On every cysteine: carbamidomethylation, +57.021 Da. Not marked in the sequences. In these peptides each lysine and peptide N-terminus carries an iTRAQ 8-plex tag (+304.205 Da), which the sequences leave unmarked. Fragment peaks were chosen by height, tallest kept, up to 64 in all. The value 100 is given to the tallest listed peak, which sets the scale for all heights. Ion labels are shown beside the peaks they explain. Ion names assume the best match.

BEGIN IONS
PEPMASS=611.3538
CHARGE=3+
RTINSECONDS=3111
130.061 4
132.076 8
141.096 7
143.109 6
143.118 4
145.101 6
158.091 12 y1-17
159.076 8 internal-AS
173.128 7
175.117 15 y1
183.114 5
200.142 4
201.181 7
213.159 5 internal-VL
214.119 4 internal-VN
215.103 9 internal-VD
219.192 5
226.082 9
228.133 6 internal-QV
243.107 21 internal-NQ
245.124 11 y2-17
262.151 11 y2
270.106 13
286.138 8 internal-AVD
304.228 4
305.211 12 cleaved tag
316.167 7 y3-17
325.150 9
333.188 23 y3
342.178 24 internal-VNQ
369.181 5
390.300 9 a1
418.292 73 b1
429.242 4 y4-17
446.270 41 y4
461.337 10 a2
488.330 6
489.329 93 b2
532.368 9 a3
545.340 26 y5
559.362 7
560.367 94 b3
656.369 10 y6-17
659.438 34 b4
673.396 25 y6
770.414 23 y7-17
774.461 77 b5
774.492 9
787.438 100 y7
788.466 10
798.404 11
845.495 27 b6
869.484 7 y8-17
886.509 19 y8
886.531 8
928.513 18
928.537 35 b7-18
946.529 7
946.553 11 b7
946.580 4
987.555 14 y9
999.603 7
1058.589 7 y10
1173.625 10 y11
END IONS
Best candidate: LAAVDATVNQVLASR, firm
Modifications: only the fixed ones | Formula: C72[13C]7H138N23[15N]O25 | Calculated mass: 1831.0470 Da | Precursor error: -4.1 ppm | Matched intensity: 83% | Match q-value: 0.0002 | Source protein: Protein disulfide-isomerase A6 (Pdia6, Q922R8) | Residues: 217-231 | Organism: Mus musculus | Precursor neutral mass: 1831.040 Da

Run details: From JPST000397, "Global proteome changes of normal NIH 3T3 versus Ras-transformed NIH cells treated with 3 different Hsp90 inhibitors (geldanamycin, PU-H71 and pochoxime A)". Derived from Mus musculus. Sample conditions: material: cultured fibroblast cells; time: 24 h treatment; medium: DMEM with 10% fetal bovine serum; mixed in run: normal NIH-3T3 and Ras-transformed NIH-3T3 cells treated with vehicle (DMSO), geldanamycin, PU-H71 or pochoxime A. Cleaved with trypsin. What were the spectra measured on? TripleTOF 5600.